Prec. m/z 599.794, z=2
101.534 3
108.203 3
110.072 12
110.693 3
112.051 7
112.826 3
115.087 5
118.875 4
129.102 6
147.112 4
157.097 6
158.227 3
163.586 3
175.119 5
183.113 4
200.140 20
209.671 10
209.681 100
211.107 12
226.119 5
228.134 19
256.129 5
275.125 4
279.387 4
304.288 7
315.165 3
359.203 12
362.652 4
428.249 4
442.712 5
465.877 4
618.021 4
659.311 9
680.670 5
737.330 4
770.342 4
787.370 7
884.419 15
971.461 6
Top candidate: NLSPQGGGEPSR - confident, 99%
Modified residues: none
Elemental formula: C48H79N17O19
Monoisotopic mass: 1197.5738 Da
Bond coverage: 6 of 11
Observed mass: 1197.573 Da
Identified fragments: 175.119 -> y1 +R, 359.203 -> y3 +PS, 659.311 -> y7, 787.370 -> y8 +Q, 884.419 -> y9 +P, 442.712 -> y9^2, 971.461 -> y10 +S, 228.134 -> b2 +NL, 315.165 -> b3 +S, 770.342 -> y8-NH3, 211.107 -> b2-NH3, 200.140 -> a2

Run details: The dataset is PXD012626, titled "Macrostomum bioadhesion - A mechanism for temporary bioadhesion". The biological source of the sample is Macrostomum lignano. The sample: strain: DV1. Protease used: trypsin. Mass spectrometer: Q Exactive. Fragmentation method: HCD.